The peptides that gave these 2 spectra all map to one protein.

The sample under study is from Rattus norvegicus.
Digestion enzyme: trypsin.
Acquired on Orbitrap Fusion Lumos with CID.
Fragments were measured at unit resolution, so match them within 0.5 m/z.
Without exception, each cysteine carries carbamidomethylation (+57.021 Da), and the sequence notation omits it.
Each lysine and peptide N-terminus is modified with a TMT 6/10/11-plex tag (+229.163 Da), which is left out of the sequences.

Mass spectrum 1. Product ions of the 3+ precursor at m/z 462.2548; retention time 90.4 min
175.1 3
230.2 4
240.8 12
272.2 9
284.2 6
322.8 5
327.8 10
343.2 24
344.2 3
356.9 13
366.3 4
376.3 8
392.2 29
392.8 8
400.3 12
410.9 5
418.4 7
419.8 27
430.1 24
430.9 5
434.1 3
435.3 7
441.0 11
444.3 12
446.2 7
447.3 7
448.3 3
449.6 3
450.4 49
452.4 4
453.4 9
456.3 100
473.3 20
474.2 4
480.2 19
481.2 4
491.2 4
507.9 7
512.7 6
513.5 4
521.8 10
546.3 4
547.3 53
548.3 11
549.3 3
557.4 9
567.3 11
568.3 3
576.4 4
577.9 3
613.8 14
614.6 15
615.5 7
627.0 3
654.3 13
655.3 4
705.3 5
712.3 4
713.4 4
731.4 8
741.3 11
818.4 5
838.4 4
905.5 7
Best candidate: GLFPSSSHAPR
Confidence in the match: very high
Other candidates: none
Annotated peaks:
  175.1 y1
  240.8 y4^2
  272.2 y2
  284.2 y5^2
  327.8 y6^2
  343.2 y3
  366.3 b5^2
  400.3 b2
  419.8 y8^2
  444.3 b7-18^2
  453.4 b7^2
  456.3 precursor-18^3
  480.2 y4
  481.2 y4+i
  521.8 b8^2
  547.3 b3
  548.3 b3+i
  557.4 b9^2
  567.3 y5
  568.3 y5+i
  654.3 y6
  655.3 y6+i
  713.4 b5-18
  731.4 b5
  741.3 y7
  818.4 b6
  838.4 y8
  905.5 b7

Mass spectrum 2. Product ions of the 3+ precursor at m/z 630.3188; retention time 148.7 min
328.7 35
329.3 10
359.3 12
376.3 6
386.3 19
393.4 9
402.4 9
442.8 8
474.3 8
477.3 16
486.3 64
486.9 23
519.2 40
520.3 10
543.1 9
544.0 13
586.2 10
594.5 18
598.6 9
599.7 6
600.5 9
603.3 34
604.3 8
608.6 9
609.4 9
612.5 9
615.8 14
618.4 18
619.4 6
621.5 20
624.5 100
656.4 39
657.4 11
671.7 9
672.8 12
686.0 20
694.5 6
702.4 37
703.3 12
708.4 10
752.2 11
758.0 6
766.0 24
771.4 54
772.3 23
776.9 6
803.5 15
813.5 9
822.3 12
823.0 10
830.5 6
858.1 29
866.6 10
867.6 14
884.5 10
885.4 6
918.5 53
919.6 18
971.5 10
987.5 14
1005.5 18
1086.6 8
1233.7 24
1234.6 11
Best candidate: LMEVTDSLDHCIAR
Confidence in the match: very high
Other candidates: none
Annotated peaks:
  328.7 y5^2
  359.3 y3
  386.3 y6^2
  442.8 y7^2
  474.3 b2
  486.3 y8^2
  519.2 y4
  520.3 y4+i
  544.0 y9^2
  594.5 y10^2
  603.3 b3
  604.3 b3+i
  624.5 precursor-18^3
  656.4 y5
  657.4 y5+i
  686.0 b10^2
  702.4 b4
  703.3 b4+i
  708.4 y12^2
  766.0 b11^2
  771.4 y6
  772.3 y6+i
  803.5 b5
  813.5 b12-18^2
  822.3 b12^2
  858.1 b13^2
  884.5 y7
  885.4 y7+i
  918.5 b6
  919.6 b6+i
  971.5 y8
  987.5 b7-18
  1005.5 b7
  1086.6 y9
  1233.7 b9
  1234.6 b9+i

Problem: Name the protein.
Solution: Urocanate hydratase (Uroc1, D3ZIC2).

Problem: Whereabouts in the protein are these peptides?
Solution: GLFPSSSHAPR (163-173), LMEVTDSLDHCIAR (286-299).

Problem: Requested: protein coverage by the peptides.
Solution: Of the 676 residues in the protein, the peptides cover 25, or 4%.